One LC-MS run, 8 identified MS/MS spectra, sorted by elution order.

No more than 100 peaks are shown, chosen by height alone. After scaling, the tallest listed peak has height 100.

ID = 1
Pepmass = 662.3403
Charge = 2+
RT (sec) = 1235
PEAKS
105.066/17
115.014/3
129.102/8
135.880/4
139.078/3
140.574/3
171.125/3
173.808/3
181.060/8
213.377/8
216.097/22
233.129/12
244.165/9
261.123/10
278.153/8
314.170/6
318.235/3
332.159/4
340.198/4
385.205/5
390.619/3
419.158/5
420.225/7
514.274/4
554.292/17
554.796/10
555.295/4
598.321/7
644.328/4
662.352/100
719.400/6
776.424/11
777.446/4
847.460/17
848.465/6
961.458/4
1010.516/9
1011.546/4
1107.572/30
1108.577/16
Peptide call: SQPYAGPYSPKK isolated at M+1 (prob. 0.90)
Annotation: 1107.572 (y10) | 216.097 (b2) | 847.460 (y8) | 554.292 (y10(2+)) | 1108.577 (y10+i) | 233.129 (internal PY-CO) | 776.424 (y7) | 261.123 (internal PY) | 554.796 (y10(2+)+i) | 1010.516 (y9) | 129.102 (y1-H2O) | 848.465 (y8+i) | 719.400 (y6) | 332.159 (internal PYA) | 555.295 (y10(2+)+2i)

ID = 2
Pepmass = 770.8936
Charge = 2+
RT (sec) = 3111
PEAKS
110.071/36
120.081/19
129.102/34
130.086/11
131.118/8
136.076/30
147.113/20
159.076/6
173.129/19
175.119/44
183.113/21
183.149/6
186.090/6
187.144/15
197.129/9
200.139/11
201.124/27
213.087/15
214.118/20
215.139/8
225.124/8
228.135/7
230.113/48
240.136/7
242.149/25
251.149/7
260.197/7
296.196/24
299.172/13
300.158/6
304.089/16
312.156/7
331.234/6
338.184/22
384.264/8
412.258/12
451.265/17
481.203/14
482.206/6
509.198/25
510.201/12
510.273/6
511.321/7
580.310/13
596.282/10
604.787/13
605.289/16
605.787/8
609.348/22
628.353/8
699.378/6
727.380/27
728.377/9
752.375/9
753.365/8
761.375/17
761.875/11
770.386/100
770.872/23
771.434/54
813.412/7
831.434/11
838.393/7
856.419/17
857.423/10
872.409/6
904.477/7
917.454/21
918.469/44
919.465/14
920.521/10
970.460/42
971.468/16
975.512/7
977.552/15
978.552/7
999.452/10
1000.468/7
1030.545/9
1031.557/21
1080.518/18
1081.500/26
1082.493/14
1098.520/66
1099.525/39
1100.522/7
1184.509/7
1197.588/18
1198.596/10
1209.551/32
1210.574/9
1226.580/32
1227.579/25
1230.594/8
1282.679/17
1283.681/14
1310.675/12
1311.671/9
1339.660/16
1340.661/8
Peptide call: VTLQQNEFELYR isolated at M+1 (prob. 0.99)
Annotation: 1098.520 (y8) | 175.119 (y1) | 970.460 (y7) | 1099.525 (y8+i) | 1209.551 (y9-NH3) | 1226.580 (y9) | 136.076 (imm Y) | 201.124 (b2) | 727.380 (y5) | 1081.500 (y8-NH3) | 1227.579 (y9+i) | 242.149 (internal LQ) | 296.196 (b3-H2O) | 338.184 (y2) | 183.113 (b2-H2O) | 173.129 (a2) | 120.081 (imm F) | 1080.518 (y8-H2O) | 856.419 (y6) | 451.265 (y3) | 605.289 (y9-NH3(2+)) | 971.468 (y7+i) | 1339.660 (y10) | 187.144 (internal TL-CO) | 604.787 (y9-H2O(2+)) | 580.310 (y4) | 857.423 (y6+i) | 728.377 (y5+i) | 197.129 (internal TL-H2O) | 215.139 (internal TL) | 605.787 (y9-NH3(2+)+i) | 1340.661 (y10+i) | 1100.522 (y8+2i) | 813.412 (b7)

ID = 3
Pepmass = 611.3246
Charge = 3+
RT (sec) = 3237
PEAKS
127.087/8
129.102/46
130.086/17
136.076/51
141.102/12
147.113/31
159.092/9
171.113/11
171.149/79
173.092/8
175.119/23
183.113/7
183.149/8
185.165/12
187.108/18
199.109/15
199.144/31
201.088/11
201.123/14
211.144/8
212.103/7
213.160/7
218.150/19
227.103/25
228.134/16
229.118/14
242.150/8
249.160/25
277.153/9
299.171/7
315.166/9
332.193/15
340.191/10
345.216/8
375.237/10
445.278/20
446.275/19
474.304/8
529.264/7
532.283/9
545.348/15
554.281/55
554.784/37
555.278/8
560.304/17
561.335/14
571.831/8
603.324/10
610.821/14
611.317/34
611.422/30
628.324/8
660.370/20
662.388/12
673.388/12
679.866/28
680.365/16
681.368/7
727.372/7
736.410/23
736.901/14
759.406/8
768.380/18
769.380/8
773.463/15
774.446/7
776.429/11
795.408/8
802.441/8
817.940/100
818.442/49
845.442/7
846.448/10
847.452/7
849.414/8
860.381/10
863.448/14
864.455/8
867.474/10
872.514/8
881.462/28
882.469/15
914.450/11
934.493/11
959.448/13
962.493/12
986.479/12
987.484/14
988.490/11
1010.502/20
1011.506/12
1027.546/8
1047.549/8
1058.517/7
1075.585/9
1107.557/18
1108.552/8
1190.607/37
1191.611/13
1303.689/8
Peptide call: LNAGLDIAEASNTSVISR isolated at M+1 (prob. 0.90)
Annotation: 175.119 (y1) | 228.134 (b2) | 561.335 (y5) | 863.448 (y8) | 662.388 (y6) | 934.493 (y9) | 776.429 (y7) | 375.237 (y3) | 846.448 (y8-NH3) | 532.283 (y10(2+)) | 474.304 (y4) | 759.406 (y7-NH3) | 864.455 (y8+i) | 847.452 (y8-NH3+i) | 845.442 (y8-H2O) | 299.171 (b3)

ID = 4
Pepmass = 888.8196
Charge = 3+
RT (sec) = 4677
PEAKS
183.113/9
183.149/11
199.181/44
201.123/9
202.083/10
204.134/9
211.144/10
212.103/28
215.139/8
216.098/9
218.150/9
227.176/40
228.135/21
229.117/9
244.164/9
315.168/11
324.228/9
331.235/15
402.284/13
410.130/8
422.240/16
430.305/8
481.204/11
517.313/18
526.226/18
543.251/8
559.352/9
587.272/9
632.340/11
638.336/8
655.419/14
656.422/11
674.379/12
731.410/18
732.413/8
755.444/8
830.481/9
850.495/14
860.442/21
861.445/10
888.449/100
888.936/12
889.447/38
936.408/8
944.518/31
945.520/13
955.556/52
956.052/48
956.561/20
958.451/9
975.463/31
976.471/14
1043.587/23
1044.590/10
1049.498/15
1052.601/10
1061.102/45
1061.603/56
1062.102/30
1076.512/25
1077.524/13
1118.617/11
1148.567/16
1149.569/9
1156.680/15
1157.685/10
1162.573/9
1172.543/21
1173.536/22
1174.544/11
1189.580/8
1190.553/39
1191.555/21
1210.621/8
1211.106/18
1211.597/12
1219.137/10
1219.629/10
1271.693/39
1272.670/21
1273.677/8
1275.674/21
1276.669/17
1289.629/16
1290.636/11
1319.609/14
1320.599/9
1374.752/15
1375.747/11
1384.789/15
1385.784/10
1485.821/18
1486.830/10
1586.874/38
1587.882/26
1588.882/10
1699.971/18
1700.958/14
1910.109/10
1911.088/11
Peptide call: GAVSNNPNPIITTIDLVNVVDDRVK isolated at M+1 (prob. 0.95)
Annotation: 1061.603 (y19(2+)+i) | 955.556 (y17(2+)) | 956.052 (y17(2+)+i) | 1061.102 (y19(2+)) | 1271.693 (y11) | 1586.874 (y14) | 944.518 (y8) | 1062.102 (y19(2+)+2i) | 1587.882 (y14+i) | 1043.587 (y9) | 228.135 (b3) | 956.561 (y17(2+)+2i) | 526.226 (b6-NH3) | 1699.971 (y15) | 517.313 (y4) | 731.410 (y6) | 1485.821 (y13) | 422.240 (internal PNPI) | 1156.680 (y10) | 1384.789 (y12) | 1374.752 (b14-H2O) | 850.495 (y15(2+)) | 945.520 (y8+i) | 402.284 (y3) | 632.340 (y5) | 1375.747 (b14-H2O+i) | 315.168 (b4) | 1486.830 (y13+i) | 1588.882 (y14+2i) | 1044.590 (y9+i) | 1910.109 (y17) | 1052.601 (y19-NH3(2+)) | 1157.685 (y10+i) | 1385.784 (y12+i) | 830.481 (y7) | 324.228 (internal PII) | 732.413 (y6+i) | 543.251 (b6)

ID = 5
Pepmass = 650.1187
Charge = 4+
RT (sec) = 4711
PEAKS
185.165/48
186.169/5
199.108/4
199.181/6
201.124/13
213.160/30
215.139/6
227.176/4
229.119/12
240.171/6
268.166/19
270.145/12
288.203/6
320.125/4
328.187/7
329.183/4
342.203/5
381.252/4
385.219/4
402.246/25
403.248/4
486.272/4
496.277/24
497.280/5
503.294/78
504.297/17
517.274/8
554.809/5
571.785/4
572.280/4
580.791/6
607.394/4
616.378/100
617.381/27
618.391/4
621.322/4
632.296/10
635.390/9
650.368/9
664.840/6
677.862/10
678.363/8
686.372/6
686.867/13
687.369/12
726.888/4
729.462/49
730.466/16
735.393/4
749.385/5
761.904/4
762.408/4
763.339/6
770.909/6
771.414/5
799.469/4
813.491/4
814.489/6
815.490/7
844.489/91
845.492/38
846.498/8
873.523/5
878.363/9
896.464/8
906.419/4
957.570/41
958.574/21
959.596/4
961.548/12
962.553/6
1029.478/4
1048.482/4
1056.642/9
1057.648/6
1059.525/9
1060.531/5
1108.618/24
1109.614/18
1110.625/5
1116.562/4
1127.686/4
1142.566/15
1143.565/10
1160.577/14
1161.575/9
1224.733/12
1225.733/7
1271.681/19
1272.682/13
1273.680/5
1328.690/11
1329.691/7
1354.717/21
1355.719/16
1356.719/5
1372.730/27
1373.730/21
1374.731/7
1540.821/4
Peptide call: IVLTAHPTQFYTPAVLDIITNLR isolated at M+1 (prob. 0.99)
Annotation: 616.378 (y5) | 844.489 (y7) | 503.294 (y4) | 729.462 (y6) | 185.165 (a2) | 957.570 (y8) | 845.492 (y7+i) | 213.160 (b2) | 1372.730 (b12) | 617.381 (y5+i) | 402.246 (y3) | 1108.618 (b10) | 496.277 (internal PAVLD) | 958.574 (y8+i) | 1354.717 (b12-H2O) | 1373.730 (b12+i) | 1271.681 (b11) | 268.166 (internal PAV) | 1109.614 (b10+i) | 504.297 (y4+i) | 1355.719 (b12-H2O+i) | 730.466 (y6+i) | 201.124 (internal LD-CO) | 686.867 (b12(2+)) | 1272.682 (b11+i) | 961.548 (b9) | 687.369 (b12(2+)+i) | 229.119 (internal LD) | 1224.733 (y11) | 270.145 (internal TPA) | 677.862 (b12-H2O(2+)) | 1056.642 (y9) | 635.390 (b6) | 846.498 (y7+2i) | 678.363 (b12-H2O(2+)+i) | 328.187 (internal VLD) | 1225.733 (y11+i) | 1374.731 (b12+2i) | 770.909 (b14(2+)) | 288.203 (y2) | 962.553 (b9+i) | 215.139 (internal LT) | 199.181 (internal II-CO) | 1057.648 (y9+i) | 1273.680 (b11+2i) | 554.809 (b10(2+)) | 497.280 (internal PAVLD+i) | 771.414 (b14(2+)+i) | 1356.719 (b12-H2O+2i) | 342.203 (internal LDI) | 1110.625 (b10+2i) | 186.169 (a2+i) | 199.108 (internal PT) | 381.252 (internal PAVL) | 329.183 (internal ITN) | 403.248 (y3+i) | 385.219 (y3-NH3) | 1127.686 (y10) | 761.904 (b14-H2O(2+)) | 735.393 (b13(2+)) | 1540.821 (b14) | 486.272 (y4-NH3) | 227.176 (internal II) | 762.408 (b14-H2O(2+)+i) | 607.394 (a6)

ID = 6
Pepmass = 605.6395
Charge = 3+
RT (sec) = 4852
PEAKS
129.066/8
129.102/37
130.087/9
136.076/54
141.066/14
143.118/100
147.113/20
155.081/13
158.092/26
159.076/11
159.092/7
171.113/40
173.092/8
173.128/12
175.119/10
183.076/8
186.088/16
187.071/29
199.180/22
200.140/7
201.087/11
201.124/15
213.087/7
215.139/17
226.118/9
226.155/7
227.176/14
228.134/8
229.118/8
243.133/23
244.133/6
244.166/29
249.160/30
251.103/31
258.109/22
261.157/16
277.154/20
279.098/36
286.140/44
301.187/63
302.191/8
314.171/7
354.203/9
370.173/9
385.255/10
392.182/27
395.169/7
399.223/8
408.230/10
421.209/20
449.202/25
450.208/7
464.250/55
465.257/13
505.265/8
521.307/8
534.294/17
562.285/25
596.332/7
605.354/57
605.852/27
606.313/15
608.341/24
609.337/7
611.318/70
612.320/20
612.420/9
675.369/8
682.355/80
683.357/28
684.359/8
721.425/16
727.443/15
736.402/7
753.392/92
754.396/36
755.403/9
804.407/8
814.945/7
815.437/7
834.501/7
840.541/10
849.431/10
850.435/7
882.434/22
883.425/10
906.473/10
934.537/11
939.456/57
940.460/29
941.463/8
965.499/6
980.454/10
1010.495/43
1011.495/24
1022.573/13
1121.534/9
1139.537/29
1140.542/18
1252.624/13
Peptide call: GLDYIIEAGEAAFYGPK isolated at M+1 (prob. 0.99)
Annotation: 143.118 (a2) | 753.392 (y7) | 682.355 (y6) | 611.318 (y5) | 301.187 (y3) | 939.456 (y9) | 464.250 (y4) | 136.076 (imm Y) | 286.140 (b3) | 1010.495 (y10) | 171.113 (b2) | 129.102 (y1-H2O) | 754.396 (y7+i) | 279.098 (internal DY) | 251.103 (internal DY-CO) | 249.160 (internal YI-CO) | 244.166 (y2) | 187.071 (internal GE) | 940.460 (y9+i) | 1139.537 (y11) | 683.357 (y6+i) | 392.182 (internal LDY) | 562.285 (b5) | 449.202 (b4) | 1011.495 (y10+i) | 243.133 (internal IE) | 199.180 (internal II-CO) | 882.434 (y8) | 258.109 (internal EAG) | 612.320 (y5+i) | 147.113 (y1) | 277.154 (internal YI) | 421.209 (a4) | 1140.542 (y11+i) | 534.294 (a5) | 215.139 (internal IE-CO) | 201.124 (internal LD-CO) | 227.176 (internal II) | 155.081 (internal GP) | 465.257 (y4+i) | 1252.624 (y12) | 159.076 (internal GE-CO) | 201.087 (internal EA) | 1121.534 (y11-H2O) | 130.087 (y1-NH3) | 755.403 (y7+2i) | 804.407 (b7) | 302.191 (y3+i) | 684.359 (y6+2i) | 183.076 (internal EA-H2O) | 129.066 (internal AG) | 229.118 (internal LD) | 173.092 (internal EA-CO) | 941.463 (y9+2i) | 505.265 (internal LDYI) | 675.369 (b6) | 314.171 (internal IEA) | 450.208 (b4+i) | 226.155 (y2-H2O)

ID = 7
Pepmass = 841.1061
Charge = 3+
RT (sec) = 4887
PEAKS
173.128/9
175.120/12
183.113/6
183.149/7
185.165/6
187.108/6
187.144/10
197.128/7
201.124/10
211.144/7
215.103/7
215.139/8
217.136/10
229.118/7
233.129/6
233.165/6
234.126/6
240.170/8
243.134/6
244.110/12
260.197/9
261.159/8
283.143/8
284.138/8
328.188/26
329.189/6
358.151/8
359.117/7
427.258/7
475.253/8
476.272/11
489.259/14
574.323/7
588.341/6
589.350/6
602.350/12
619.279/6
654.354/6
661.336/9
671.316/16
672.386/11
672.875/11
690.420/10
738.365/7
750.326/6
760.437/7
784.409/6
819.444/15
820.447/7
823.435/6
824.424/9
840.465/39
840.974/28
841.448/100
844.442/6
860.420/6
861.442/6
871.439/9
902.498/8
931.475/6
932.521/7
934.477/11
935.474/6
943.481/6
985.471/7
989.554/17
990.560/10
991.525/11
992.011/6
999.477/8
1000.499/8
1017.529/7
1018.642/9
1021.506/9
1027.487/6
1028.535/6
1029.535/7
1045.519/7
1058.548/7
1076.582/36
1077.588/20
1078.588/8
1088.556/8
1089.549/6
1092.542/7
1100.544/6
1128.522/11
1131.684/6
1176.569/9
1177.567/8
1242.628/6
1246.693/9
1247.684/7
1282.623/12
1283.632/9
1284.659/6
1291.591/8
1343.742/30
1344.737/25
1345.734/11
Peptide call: VDIVFLDENMPGISGLETLSEIK isolated at M+2 (prob. 0.99)
Annotation: 1076.582 (y10) | 1343.742 (y13) | 328.188 (b3) | 1344.737 (y13+i) | 1077.588 (y10+i) | 989.554 (y9) | 819.444 (y7) | 672.386 (y13(2+)) | 476.272 (y4) | 1345.734 (y13+2i) | 990.560 (y9+i) | 1176.569 (b10) | 260.197 (y2) | 1246.693 (y12) | 475.253 (internal DIVF) | 1177.567 (b10+i) | 1078.588 (y10+2i) | 820.447 (y7+i) | 427.258 (b4) | 932.521 (y8) | 215.103 (b2) | 359.117 (internal DEN) | 1017.529 (a9) | 1045.519 (b9) | 574.323 (b5) | 931.475 (b8) | 187.108 (a2) | 329.189 (b3+i)

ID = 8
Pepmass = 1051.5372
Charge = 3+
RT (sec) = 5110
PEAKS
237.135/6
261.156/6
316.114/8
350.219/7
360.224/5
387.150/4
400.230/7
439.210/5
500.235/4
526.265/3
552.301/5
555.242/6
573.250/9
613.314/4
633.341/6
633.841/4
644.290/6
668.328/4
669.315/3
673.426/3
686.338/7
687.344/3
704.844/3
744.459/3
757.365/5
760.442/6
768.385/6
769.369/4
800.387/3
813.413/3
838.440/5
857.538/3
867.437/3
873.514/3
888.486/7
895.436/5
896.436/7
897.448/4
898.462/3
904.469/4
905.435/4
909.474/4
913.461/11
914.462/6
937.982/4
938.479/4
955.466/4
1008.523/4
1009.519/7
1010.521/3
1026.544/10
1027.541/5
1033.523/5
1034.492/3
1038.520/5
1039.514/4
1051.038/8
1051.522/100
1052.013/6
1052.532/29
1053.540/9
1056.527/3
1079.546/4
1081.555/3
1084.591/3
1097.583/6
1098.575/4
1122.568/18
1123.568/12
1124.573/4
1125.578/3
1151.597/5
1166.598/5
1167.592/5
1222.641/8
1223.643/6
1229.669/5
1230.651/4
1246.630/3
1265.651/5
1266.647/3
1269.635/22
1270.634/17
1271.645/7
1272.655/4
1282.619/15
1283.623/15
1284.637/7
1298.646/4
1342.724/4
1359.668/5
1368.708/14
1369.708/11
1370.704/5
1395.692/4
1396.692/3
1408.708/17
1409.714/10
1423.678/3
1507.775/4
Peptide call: TLENDINLIASVADEAIVFAPSVSEIYEK isolated at M+2 (prob. 0.99)
Annotation: 1269.635 (y11) | 1122.568 (y10) | 1270.634 (y11+i) | 1368.708 (y12) | 1123.568 (y10+i) | 913.461 (b8) | 1369.708 (y12+i) | 1026.544 (b9) | 573.250 (b5) | 316.114 (internal ADE) | 686.338 (b6) | 896.436 (b8-NH3) | 1009.519 (b9-NH3) | 1271.645 (y11+2i) | 1097.583 (b10) | 555.242 (b5-H2O) | 914.462 (b8+i) | 768.385 (y6) | 552.301 (y4) | 895.436 (b8-H2O) | 1033.523 (y9-H2O) | 1166.598 (b11-H2O) | 1027.541 (b9+i) | 1265.651 (b12-H2O) | 1167.592 (b11-H2O+i) | 439.210 (y3) | 1370.704 (y12+2i) | 897.448 (b8-NH3+i) | 500.235 (internal PSVSE) | 1124.573 (y10+2i) | 668.328 (b6-H2O) | 1008.523 (b9-H2O) | 613.314 (internal PSVSEI) | 1272.655 (y11+3i) | 387.150 (internal ADEA) | 1395.692 (y26-NH3(2+)) | 526.265 (y9(2+)) | 687.344 (b6+i) | 1010.521 (b9-NH3+i) | 800.387 (b7) | 1266.647 (b12-H2O+i) | 1034.492 (y9-NH3) | 1125.578 (y10+3i) | 867.437 (y7) | 669.315 (b6-NH3)

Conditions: Sample source (organism): Maribacter sp. MAR_2009_72. Recorded for this sample: strain: MAR_2009_72 (DSM 29384); material: cells; medium: HaHa_100V with 0.3 g/L casamino acids; treatment: galactose; dose: 2 g/L; time: harvest at OD600 0.25. Protease used: trypsin. The fragmentation method was HCD, and the measurements were made on Q Exactive HF.